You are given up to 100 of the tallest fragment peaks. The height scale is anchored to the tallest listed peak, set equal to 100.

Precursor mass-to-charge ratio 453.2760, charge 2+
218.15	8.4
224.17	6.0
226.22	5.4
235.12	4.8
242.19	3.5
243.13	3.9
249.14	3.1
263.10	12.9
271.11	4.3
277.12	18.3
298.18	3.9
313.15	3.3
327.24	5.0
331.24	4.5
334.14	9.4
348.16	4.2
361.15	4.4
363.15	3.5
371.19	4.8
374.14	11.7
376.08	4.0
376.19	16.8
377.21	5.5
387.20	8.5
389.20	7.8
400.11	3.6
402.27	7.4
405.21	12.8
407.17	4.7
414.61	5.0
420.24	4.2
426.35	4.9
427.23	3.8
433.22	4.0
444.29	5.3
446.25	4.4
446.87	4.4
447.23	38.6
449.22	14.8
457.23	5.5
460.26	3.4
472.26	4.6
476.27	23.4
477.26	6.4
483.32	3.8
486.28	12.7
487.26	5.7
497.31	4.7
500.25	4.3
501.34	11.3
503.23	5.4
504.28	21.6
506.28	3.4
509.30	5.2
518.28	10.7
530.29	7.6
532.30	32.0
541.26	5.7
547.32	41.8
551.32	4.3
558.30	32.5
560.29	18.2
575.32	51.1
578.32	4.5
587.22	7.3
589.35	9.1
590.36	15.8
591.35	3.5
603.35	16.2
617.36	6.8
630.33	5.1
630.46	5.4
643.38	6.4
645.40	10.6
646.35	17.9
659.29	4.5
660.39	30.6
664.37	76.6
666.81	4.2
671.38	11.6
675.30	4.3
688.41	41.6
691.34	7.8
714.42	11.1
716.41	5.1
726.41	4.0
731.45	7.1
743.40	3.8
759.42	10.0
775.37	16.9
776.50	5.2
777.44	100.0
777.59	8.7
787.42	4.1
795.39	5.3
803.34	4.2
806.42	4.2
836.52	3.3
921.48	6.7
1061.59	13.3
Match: KEFGILAK
Match confidence: fair, 70%
Precursor neutral mass: 904.537 Da
Peak assignments:
218.15  y2
331.24  y3
387.20  b3-H2O
405.21  b3
447.23  internal EFGI
501.34  y5
547.32  a5
558.30  b5-NH3
575.32  b5
671.38  b6-NH3
688.41  b6
777.44  y7

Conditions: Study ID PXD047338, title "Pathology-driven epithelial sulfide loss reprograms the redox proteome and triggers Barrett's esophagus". Sample from Homo sapiens. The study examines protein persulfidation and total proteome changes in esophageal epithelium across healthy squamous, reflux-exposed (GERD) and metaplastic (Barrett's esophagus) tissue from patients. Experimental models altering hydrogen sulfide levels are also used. Enzyme used for proteolysis: trypsin. Tandem mass spectra were obtained on timsTOF Pro 2.